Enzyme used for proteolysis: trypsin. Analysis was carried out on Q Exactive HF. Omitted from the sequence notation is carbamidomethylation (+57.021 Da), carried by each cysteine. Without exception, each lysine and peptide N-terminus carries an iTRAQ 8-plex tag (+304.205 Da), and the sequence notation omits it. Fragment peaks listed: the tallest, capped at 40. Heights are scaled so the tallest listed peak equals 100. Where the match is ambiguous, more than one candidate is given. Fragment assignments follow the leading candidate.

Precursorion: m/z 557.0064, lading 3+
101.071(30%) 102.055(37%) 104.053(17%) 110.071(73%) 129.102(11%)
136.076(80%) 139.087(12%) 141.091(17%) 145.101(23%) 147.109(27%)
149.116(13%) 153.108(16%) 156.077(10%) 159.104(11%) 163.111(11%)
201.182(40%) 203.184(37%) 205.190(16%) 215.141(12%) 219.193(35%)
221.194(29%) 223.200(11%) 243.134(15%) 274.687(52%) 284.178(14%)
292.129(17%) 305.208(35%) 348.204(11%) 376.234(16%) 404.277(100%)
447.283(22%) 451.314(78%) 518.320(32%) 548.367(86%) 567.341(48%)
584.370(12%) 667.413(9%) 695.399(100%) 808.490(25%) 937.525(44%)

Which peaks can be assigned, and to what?
y1 +K at 451.314; y2 +P at 548.367; y2²⁺ at 274.687; b1 +V at 404.277; b2 +Y at 567.341; b3 +Q at 695.399; b4 +I at 808.490; b5 +E at 937.525; a3 at 667.413; int(IE) at 243.134; int(YQ) at 292.129; Imm-Q at 101.071; Imm-E at 102.055; Imm-Y at 136.076; cleaved tag at 305.208

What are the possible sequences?
VYQIELAPK (confidence 99%)